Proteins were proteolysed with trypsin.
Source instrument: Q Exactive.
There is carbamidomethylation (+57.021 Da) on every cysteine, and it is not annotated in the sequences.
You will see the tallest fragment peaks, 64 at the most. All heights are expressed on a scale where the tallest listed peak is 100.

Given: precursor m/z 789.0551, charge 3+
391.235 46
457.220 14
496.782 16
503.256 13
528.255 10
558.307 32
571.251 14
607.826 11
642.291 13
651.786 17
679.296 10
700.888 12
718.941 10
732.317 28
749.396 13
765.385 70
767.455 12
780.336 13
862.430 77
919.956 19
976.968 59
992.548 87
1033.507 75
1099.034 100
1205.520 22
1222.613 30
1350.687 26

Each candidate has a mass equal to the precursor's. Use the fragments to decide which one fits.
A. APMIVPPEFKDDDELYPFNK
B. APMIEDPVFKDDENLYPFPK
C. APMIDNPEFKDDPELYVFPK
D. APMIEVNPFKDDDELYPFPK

Choice C, APMIDNPEFKDDPELYVFPK. b and y ion matches: 3 for A, 4 for B, 12 for C and 4 for D.

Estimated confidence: 0.99
Fragment ions: y18²⁺ (1099.03), y8 (992.55), y14²⁺ (862.43), y17²⁺ (1033.51), y16²⁺ (976.97), y3 (391.24), y10 (1222.61), PEFKDD internal (732.32), y11 (1350.69), y8²⁺ (496.78), b6 (642.29), y12²⁺ (749.40), b5 (528.26)